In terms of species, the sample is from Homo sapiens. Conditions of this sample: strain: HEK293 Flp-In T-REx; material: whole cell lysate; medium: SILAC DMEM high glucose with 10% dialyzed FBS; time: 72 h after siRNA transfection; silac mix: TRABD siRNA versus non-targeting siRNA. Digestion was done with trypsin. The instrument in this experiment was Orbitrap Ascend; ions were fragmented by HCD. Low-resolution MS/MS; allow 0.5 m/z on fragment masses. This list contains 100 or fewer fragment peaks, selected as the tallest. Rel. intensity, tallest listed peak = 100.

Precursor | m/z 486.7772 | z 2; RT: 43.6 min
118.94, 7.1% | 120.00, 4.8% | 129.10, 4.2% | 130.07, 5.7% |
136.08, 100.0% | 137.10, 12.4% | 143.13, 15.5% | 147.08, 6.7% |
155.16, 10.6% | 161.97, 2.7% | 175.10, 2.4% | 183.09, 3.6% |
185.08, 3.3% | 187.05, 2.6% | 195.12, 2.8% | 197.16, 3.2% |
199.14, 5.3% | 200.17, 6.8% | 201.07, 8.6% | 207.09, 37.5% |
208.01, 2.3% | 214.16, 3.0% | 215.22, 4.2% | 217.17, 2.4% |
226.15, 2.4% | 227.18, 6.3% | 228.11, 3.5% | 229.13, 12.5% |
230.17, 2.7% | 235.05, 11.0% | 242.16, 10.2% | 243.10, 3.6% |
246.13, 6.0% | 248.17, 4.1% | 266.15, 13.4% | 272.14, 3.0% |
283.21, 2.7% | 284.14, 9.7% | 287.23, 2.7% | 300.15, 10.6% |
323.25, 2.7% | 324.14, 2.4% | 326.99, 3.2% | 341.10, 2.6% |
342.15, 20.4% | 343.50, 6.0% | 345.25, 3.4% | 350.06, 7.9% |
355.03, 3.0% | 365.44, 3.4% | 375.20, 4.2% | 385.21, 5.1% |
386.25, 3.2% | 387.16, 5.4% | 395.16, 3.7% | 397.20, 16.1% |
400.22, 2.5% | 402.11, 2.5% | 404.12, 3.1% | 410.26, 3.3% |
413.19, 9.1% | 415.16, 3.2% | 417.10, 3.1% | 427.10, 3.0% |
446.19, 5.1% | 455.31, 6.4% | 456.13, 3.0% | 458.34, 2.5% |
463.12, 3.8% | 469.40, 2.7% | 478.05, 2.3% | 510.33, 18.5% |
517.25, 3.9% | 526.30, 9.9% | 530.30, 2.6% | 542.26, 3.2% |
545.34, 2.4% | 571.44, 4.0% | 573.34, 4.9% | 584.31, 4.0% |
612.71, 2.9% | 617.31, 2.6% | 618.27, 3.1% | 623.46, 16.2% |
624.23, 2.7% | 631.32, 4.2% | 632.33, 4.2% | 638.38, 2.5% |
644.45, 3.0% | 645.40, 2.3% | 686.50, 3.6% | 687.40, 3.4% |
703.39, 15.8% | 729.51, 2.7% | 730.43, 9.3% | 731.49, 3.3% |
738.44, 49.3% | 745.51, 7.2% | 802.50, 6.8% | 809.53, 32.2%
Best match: YADLLLEK[Label:13C(6)15N(2)]
Match probability: 99%
Modifications: a heavy SILAC label on K8 | Formula: C39[13C]6H73N7[15N]2O14 | Calculated mass: 971.5419 Da | Precursor error: -2.1 ppm | Backbone bonds with an ion: 7 of 7 | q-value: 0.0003 | Protein: Cell division cycle 5-like protein (CDC5L, Q99459) | Organism: Homo sapiens | Neutral mass: 971.540 Da
What each peak is:
* 155.16 = y1
* 207.09 = a2
* 217.17 = b2-H2O
* 235.05 = b2
* 266.15 = y2-H2O
* 284.14 = y2
* 350.06 = b3
* 397.20 = y3
* 463.12 = b4
* 510.33 = y4
* 623.46 = y5
* 738.44 = y6
* 809.53 = y7